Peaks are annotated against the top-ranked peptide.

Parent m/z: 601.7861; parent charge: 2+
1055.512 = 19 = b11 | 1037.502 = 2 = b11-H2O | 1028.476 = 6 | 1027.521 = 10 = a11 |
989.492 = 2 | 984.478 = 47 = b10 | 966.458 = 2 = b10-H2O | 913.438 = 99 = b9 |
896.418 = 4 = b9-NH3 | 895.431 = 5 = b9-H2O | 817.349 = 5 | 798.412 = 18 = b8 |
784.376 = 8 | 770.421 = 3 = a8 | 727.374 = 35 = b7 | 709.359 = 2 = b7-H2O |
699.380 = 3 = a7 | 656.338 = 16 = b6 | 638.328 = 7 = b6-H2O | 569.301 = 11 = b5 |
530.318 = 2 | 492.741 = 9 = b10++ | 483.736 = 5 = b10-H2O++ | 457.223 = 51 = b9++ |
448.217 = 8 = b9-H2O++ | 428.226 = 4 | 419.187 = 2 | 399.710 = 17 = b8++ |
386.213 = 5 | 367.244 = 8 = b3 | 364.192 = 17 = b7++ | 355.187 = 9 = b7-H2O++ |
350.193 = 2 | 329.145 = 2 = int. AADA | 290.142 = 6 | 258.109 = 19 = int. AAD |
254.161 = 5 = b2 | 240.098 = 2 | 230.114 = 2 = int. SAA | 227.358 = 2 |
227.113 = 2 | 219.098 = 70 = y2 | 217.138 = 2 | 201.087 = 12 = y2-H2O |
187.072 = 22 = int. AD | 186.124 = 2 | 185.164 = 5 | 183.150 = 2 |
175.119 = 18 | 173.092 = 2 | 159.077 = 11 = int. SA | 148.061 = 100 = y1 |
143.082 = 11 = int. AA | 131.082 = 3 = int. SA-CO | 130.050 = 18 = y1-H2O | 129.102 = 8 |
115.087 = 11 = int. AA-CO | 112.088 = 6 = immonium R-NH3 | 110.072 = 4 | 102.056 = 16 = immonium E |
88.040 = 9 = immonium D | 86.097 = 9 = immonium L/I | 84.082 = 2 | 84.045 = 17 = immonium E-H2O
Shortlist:
* RPLSDSAADAAE [very strong, 99%]
Mods: none | Elemental formula: C48H79N15O21 | Error: +0.1 ppm | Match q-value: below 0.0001 | From protein: Precorrin-2 C20-methyltransferase (Pden_2535, A1B528) | Position in protein: 242-253 | Measured neutral mass: 1201.558 Da | Order not shown by the fragments: R1-P2, S4-D5

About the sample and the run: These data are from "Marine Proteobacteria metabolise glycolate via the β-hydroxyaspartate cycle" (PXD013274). Source organism: Paracoccus denitrificans PD1222. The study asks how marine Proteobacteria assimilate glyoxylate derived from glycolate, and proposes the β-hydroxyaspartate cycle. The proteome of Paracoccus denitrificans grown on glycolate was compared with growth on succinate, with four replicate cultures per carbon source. Recorded for this sample: strain: PD1222; material: cells; time: mid-exponential phase; extract: SDS lysate, tryptic peptides (SP3). The digestion used trypsin. Mass spectrometer: Q Exactive.